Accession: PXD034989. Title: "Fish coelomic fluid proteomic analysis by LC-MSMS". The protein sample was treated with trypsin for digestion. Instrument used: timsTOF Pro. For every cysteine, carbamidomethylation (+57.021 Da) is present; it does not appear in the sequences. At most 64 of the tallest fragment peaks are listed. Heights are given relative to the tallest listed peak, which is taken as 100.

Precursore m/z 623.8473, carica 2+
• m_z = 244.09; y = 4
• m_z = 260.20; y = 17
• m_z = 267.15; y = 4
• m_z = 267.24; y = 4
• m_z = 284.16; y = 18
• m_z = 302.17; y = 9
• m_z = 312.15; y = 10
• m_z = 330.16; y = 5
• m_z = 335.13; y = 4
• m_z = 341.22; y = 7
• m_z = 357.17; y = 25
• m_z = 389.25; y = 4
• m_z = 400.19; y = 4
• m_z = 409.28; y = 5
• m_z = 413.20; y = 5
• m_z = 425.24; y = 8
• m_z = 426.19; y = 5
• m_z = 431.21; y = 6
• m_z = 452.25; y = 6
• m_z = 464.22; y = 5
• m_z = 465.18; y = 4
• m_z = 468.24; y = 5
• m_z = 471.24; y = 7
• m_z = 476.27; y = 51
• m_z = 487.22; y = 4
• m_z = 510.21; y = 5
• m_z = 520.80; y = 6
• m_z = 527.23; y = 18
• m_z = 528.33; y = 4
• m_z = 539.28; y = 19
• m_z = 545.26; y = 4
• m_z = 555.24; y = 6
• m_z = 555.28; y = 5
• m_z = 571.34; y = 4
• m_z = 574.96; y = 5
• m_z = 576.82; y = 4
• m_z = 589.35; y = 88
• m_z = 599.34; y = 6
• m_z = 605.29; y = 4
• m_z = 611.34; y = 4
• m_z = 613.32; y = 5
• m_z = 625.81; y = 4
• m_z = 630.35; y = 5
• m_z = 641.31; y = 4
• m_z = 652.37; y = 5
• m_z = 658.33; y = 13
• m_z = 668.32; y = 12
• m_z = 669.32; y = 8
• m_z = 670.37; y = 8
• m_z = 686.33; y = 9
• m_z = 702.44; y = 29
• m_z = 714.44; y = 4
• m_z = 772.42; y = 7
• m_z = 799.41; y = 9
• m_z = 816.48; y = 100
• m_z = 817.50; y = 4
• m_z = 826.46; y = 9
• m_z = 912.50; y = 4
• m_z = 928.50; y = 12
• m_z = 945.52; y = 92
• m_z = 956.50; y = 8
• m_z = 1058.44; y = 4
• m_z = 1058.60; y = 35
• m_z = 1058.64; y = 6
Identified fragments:
- y2, 260.20
- y4, 476.27
- y5, 589.35
- y6, 702.44
- y7, 816.48
- y8, 945.52
- y9, 1058.60
- b3, 302.17
- b4, 431.21
- b5, 545.26
- b6, 658.33
- y5-H2O, 571.34
- y8-NH3, 928.50
- y9-H2O(2+), 520.80
- b3-H2O, 284.16
- b4-H2O, 413.20
- b5-H2O, 527.23
- b6-NH3, 641.31
- internal NIL, 341.22
- internal LEN, 357.17
Putative peptide: STLENILSELK
Estimated confidence: 0.99
Modified residues: none
Molecular formula: C54H95N13O20
Share of listed intensity explained: 68%
Backbone bonds with an ion: 7 of 10
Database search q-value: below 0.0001
From protein: LOW QUALITY PROTEIN: apolipoprotein Bb, tandem duplicate 1 (apobb.1, A0A6P6RLQ1)
Observed mass: 1245.680 Da
Order taken from the database: S1-T2, S8-E9, L10-K11